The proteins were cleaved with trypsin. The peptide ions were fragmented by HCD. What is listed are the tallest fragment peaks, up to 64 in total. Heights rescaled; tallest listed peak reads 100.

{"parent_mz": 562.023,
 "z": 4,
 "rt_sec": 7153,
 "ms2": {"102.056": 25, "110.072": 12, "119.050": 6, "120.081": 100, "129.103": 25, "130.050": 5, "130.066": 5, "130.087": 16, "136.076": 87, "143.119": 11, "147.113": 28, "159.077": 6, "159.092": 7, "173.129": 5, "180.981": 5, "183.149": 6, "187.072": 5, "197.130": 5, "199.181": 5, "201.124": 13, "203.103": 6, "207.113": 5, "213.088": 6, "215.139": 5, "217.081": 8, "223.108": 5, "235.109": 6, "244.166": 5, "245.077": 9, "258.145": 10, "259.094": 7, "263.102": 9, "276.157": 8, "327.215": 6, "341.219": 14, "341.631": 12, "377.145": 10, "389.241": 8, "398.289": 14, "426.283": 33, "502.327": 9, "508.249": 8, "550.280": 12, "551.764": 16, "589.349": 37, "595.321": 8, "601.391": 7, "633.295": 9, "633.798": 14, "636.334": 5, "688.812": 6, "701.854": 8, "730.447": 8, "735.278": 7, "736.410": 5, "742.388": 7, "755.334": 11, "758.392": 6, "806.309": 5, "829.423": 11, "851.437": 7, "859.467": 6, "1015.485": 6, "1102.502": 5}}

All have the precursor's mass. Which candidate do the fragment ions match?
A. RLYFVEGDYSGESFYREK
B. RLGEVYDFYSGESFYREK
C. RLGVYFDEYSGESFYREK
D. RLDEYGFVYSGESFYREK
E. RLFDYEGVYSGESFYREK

Best fit: C

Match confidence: 99%
Fragment ions: 147.11 (y_1), 276.16 (y_2), 595.32 (y_4), 742.39 (y_5), 829.42 (y_6), 1015.49 (y_8), 508.25 (y_8 2+), 1102.50 (y_9), 551.76 (y_9 2+), 633.30 (y_10 2+), 755.33 (y_12 2+), 327.22 (b_3), 426.28 (b_4), 589.35 (b_5), 736.41 (b_6), 851.44 (b_7), 129.10 (y_1-H2O), 130.09 (y_1-NH3), 258.15 (y_2-H2O), 130.07 (y_2-NH3 2+), 688.81 (y_11-H2O 2+), 398.29 (a_4), 159.08 (GE-CO internal), 187.07 (GE internal), 207.11 (SF-CO internal), 217.08 (ES internal), 235.11 (SF internal), 245.08 (DE internal), 263.10 (FD internal), 102.06 (imm E), 120.08 (imm F), 136.08 (imm Y), 633.80 (y_10 2+ isotope)